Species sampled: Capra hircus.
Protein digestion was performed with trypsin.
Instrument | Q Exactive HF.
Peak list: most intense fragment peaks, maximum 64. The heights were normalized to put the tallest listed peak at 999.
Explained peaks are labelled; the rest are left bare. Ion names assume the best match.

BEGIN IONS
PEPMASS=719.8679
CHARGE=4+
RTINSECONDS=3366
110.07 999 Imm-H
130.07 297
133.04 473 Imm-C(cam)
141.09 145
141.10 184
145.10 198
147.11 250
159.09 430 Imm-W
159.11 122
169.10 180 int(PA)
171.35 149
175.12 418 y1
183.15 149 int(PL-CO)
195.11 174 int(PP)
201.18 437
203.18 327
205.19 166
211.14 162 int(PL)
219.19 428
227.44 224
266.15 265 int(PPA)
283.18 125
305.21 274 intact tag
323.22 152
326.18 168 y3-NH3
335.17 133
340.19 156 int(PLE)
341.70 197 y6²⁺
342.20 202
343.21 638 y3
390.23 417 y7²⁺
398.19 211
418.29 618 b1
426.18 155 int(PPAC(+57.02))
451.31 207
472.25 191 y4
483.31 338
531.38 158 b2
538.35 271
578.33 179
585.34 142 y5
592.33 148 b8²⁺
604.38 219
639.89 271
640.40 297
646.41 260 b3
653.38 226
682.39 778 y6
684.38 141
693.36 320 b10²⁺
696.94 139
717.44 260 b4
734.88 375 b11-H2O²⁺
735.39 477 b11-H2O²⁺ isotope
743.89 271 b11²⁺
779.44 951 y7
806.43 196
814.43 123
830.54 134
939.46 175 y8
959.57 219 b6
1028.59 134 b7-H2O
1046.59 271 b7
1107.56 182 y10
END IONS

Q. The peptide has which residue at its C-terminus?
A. Arginine, symbol R.

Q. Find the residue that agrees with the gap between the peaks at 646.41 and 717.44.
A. The peaks are 71.03 apart, matching alanine (A) with residue mass 71.04.

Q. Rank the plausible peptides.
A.
#1 (+304.21)-LIDALESHSDTWPPAC(+57.02)PPLEPAR [very strong]

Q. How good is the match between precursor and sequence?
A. m/z (calc) = 719.8693; error = -2.0 ppm.

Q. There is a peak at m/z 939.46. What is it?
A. m/z 939.46 is due to y8, that is, the last 8 residues (CPPLEPAR), charge 1+.

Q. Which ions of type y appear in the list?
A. y1, y3, y4, y5, y6, y7, y8 and y10.